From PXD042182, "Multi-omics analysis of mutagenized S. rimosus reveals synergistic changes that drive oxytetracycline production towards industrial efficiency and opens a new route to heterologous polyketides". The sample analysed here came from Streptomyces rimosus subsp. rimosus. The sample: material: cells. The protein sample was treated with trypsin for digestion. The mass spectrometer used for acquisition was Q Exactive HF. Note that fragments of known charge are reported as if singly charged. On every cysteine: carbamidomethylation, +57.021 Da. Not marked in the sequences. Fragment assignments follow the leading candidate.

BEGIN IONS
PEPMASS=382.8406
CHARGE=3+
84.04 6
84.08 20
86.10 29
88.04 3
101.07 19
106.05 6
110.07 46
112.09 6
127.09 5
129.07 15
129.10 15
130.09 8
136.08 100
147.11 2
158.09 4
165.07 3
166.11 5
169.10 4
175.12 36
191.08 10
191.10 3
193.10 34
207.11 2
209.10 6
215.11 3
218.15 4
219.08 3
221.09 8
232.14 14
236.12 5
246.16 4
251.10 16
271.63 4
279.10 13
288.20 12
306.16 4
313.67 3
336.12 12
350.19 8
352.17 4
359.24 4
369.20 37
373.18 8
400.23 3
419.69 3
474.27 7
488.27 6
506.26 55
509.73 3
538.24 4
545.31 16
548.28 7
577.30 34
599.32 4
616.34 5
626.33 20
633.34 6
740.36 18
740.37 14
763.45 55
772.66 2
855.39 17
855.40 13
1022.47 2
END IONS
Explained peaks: y1 (175.12) | y2 (232.14) | y3 (369.20) | y4 (506.26) | y5 (577.30) | y6 (740.36) | y7 (855.39) | y8^2 (509.73) | y9^2 (538.24) | b2 (129.07) | y1-NH3 (158.09) | y2-NH3 (215.11) | y3-NH3 (352.17) | y7-NH3^2 (419.69) | a2 (101.07) | GY-CO internal (193.10) | AH internal (209.10) | GY internal (221.09) | YD-CO internal (251.10) | YD internal (279.10) | GYD internal (336.12) | imm(D) (88.04) | imm(H) (110.07) | imm(R-NH3) (112.09) | imm(Y) (136.08)
Top candidate: AGYDYAHHGR 99%
Modifications: none | Formula: C50H67N17O15 | Calculated mass: 1145.5003 Da | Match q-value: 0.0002 | Neutral mass: 1145.500 Da